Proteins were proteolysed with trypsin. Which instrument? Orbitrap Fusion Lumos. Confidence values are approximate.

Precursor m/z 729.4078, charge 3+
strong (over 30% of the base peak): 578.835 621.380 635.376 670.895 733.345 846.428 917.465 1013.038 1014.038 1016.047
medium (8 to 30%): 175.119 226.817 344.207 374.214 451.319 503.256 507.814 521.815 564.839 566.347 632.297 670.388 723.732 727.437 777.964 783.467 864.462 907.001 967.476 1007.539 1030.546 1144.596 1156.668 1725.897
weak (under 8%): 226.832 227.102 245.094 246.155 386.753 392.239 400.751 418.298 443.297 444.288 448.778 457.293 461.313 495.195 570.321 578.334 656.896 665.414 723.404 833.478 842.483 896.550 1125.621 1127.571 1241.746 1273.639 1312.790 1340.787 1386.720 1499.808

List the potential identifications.
[TMTpro]-RPELLENLALTEEQAR, probability 0.99

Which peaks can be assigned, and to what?
175.119 (y1) | 246.155 (y2) | 374.214 (y3) | 503.256 (y4) | 632.297 (y5) | 733.345 (y6) | 846.428 (y7) | 917.465 (y8) | 1030.546 (y9) | 1144.596 (y10) | 1273.639 (y11) | 1386.720 (y12) | 1499.808 (y13) | 1725.897 (y15) | 461.313 (b1) | 344.207 (b3^2) | 400.751 (b4^2) | 457.293 (b5^2) | 521.815 (b6^2) | 1156.668 (b7) | 578.835 (b7^2) | 635.376 (b8^2) | 1340.787 (b9) | 670.895 (b9^2) | 727.437 (b10^2) | 777.964 (b11^2) | 842.483 (b12^2) | 907.001 (b13^2) | 1127.571 (y10-17) | 670.388 (b3-17) | 783.467 (b4-17) | 392.239 (b4-17^2) | 896.550 (b5-17) | 448.778 (b5-17^2) | 570.321 (b7-17^2) | 833.478 (b12-18^2) | 1312.790 (a9) | 723.404 (prec-18^3) | 723.732 (prec-17^3) | 227.102 (internal PE)

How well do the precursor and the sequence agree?
Theoretical m/z 729.4082; mass error -0.5 ppm.